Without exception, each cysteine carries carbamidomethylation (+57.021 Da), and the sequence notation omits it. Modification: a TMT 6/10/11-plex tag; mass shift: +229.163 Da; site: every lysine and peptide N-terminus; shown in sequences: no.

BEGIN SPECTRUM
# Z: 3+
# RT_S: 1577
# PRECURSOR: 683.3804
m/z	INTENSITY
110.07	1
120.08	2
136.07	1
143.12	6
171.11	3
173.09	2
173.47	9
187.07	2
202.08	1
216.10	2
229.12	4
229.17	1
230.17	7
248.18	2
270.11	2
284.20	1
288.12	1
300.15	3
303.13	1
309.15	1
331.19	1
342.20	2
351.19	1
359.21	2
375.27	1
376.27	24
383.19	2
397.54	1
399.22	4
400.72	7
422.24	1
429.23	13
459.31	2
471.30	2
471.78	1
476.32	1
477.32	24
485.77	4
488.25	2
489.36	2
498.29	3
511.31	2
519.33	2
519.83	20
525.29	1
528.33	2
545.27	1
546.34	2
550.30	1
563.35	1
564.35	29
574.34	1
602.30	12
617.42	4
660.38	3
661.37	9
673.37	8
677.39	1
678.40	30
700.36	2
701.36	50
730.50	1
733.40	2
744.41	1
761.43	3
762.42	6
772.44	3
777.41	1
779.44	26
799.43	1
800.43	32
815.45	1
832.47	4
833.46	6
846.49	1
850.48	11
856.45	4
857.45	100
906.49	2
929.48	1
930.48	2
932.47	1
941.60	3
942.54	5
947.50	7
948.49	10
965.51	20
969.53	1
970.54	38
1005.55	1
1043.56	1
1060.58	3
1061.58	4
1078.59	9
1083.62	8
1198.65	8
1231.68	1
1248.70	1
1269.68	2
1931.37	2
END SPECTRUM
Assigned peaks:
376.27 y1 +K
477.32 y2 +T
564.35 y3 +S
678.40 y4 +N
779.44 y5 +T
850.48 y6 +A
965.51 y7 +D
1078.59 y8 +L
1248.70 y10 +GI
359.21 b1 +E
488.25 b2 +E
545.27 b3 +G
602.30 b4 +G
701.36 b5 +V
800.43 b6 +V
857.45 b7 +G
970.54 b8 +I
1083.62 b9 +L
1198.65 b10 +D
1269.68 b11 +A
459.31 y2-H2O
546.34 y3-H2O
660.38 y4-H2O
661.37 y4-NH3
331.19 y4-NH3 2+
761.43 y5-H2O
762.42 y5-NH3
832.47 y6-H2O
833.46 y6-NH3
947.50 y7-H2O
948.49 y7-NH3
1060.58 y8-H2O
1231.68 y10-NH3
673.37 a5
772.44 a6
143.12 internal-GI-CO
171.11 internal-GI
173.09 internal-AT
187.07 internal-EG
202.08 internal-NS
216.10 internal-TN
229.12 internal-LD
270.11 internal-DAT-H2O
284.20 internal-GIL
288.12 internal-DAT
300.15 internal-LDA
303.13 internal-TNS
342.20 internal-ILD
399.22 internal-GILD
230.17 whole tag
Putative IDs:
  EEGGVVGILDATNSTK: 99%
Modifications: only the fixed ones | Elemental formula: C82[13C]8H152N20[15N]2O31 | Precursor mass error: -0.5 ppm | Explained intensity: 80% | Protein: fructose-2,6-bisphosphate 2-phosphatase (CTHT_0000660, G0RYV0) | Position in protein: 96-111 | Organism: Chaetomium thermophilum | Neutral mass: 2047.119 Da

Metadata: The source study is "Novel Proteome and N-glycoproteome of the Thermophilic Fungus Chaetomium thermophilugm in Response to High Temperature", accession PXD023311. The sample was taken from Thermochaetoides thermophila. Digest: trypsin. MS2 spectra: HCD, acquired on Q Exactive Plus.